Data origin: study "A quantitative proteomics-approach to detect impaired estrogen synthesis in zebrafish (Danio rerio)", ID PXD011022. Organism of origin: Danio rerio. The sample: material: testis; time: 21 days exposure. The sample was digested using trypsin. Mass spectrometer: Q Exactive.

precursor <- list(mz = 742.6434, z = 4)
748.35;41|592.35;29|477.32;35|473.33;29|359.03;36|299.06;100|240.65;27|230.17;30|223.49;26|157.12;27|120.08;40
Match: (+229.16)-EAC(+57.02)ASFEPGSIQYRPVGIALDTK(+229.16) 60%
Fragment ions:
120.08 imm(F)
230.17 tag ion
477.32 y2
592.35 y3
748.35 b5